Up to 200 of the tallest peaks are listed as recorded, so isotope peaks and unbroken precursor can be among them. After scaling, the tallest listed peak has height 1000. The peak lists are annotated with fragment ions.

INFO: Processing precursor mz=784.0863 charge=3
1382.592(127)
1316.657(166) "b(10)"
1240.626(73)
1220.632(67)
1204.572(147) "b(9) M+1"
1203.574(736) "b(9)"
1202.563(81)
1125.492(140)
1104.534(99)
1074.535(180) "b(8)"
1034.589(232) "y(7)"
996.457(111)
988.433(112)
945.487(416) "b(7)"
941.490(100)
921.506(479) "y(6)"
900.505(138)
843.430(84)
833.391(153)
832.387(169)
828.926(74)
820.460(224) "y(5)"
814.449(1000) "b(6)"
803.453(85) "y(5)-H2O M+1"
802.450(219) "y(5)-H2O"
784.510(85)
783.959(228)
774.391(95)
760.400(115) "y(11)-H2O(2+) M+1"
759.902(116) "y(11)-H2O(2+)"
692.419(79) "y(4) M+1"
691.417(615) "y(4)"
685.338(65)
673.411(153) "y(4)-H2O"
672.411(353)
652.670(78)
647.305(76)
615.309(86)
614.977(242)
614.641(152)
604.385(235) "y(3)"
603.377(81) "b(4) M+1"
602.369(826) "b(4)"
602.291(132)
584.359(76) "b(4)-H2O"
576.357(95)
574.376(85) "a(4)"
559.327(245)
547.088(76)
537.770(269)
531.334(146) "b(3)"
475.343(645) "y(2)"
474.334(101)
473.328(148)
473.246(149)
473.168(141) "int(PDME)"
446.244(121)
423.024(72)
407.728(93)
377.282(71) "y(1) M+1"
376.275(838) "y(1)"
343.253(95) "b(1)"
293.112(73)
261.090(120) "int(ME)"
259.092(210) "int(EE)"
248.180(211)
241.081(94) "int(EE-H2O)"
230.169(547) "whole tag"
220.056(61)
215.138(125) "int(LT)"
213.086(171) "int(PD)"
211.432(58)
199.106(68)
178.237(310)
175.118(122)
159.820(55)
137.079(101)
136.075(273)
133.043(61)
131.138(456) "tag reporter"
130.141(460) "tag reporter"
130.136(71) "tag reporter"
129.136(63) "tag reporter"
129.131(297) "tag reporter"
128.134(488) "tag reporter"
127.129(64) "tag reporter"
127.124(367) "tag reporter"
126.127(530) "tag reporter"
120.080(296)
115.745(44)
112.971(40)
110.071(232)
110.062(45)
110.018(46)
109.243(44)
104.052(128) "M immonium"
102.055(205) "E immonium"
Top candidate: (+229.16)-ITSAPDMEEILTESEVK(+229.16) [confident]
Modifications: a TMT 6/10/11-plex tag on the N-terminus and a TMT 6/10/11-plex tag on K17
Formula: C96[13C]8H174N20[15N]2O36S
Share of listed intensity explained: 66%
Protein match: Translin associated factor X (TSNAX, A0ABI7XEE0)
Residues: 77-93
Taxon: Felis catus
Neutral mass: 2349.237 Da
Order not shown by the fragments: T2-S3, P5-D6

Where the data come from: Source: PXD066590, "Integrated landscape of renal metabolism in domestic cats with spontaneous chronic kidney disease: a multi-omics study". Sample origin: Felis catus. The sample: material: kidney cortex. Enzyme used for proteolysis: trypsin. The instrument used was Orbitrap Fusion Lumos.